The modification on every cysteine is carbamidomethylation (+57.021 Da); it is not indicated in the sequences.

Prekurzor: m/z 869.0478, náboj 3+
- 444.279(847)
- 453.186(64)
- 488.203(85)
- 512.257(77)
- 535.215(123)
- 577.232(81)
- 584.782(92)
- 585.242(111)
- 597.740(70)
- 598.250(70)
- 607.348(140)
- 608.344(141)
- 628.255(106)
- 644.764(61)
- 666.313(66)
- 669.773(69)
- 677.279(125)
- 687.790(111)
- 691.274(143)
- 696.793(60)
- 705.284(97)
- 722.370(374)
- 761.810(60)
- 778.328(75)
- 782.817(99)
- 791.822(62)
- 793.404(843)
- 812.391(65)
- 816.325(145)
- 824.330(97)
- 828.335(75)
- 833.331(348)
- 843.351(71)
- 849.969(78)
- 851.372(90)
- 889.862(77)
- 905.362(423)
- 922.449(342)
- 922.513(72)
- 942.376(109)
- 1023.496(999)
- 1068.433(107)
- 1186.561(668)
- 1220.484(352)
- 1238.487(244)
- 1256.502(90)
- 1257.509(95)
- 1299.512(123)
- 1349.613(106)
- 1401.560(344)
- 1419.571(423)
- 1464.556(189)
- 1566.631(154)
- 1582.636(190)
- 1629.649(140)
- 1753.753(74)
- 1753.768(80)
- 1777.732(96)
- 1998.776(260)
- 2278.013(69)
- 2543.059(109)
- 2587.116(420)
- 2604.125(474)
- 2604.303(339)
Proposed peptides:
1) GCKEEETAYTSYYTEADYPVTK (confidence 99%)
Modifications: only the fixed ones
Calculated mass: 2604.1214 Da
Share of listed intensity explained: 63%
Backbone bonds with an ion: 11 of 21
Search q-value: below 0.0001
Source protein: Zona pellucida sperm-binding protein 4 (A0A673XM29)
Position in protein: 527-548
Order taken from the database: G1-A8, P19-K22
Fragment assignments: 1023.50 -> y9, 444.28 -> y4, 793.40 -> y7, 1186.56 -> y10, 905.36 -> b8, 1419.57 -> b12, 722.37 -> y6, 833.33 -> b14-H2O^2, 1401.56 -> b12-H2O, 922.45 -> y8, 1998.78 -> b17, 1238.49 -> b11-H2O, 1582.64 -> b13, 816.33 -> b7-H2O, 607.35 -> y5, 585.24 -> b10^2, 942.38 -> b16^2, 1068.43 -> b9, 1349.61 -> y11, 782.82 -> b13-H2O^2, 1257.51 -> b11 M+1, 584.78 -> y10-H2O^2, 1256.50 -> b11, 1753.77 -> y15-H2O, 512.26 -> y9^2, 666.31 -> y11-H2O^2, 453.19 -> b8^2, 791.82 -> b13^2

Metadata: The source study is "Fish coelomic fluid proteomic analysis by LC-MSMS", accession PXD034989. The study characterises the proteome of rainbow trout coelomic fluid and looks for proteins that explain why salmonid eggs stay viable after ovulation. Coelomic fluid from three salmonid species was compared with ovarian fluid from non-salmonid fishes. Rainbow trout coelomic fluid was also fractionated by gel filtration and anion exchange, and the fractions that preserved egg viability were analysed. Cleavage enzyme: trypsin. The experiment used timsTOF Pro as its mass spectrometer.